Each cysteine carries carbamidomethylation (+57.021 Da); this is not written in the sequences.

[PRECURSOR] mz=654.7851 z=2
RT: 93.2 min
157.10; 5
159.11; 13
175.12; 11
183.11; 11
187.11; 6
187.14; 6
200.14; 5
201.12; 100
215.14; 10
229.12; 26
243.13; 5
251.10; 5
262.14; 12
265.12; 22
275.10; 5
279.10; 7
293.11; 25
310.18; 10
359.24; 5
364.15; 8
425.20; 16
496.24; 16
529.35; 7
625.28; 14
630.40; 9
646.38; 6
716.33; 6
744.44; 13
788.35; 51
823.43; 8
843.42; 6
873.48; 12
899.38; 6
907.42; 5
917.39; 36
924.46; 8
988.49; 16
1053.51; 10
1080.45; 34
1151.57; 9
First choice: DLYEYEAYDK
Confidence: 99%
Not ruled out: none close
Protein: Succinyl-CoA ligase beta subunit (sucC1, O67330); Location: 2-11; Protein's organism: Aquifex aeolicus; Precursor neutral mass: 1307.556 Da
Assigned peaks:
  201.12 a2
  788.35 y6
  917.39 y7
  1080.45 y8
  229.12 b2
  293.11 int. YE
  265.12 int. YE-CO
  496.24 y4
  425.20 y3
  625.28 y5
  262.14 y2
  364.15 int. YEA
  279.10 int. YD
  899.38 y7-H2O
  251.10 int. YD-CO
  275.10 int. YE-H2O

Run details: Biological source: Aquifex aeolicus. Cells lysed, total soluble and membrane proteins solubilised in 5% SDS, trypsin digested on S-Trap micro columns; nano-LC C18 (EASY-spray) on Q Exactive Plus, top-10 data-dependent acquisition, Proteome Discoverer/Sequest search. Digested with trypsin. Fragment ions were generated by HCD.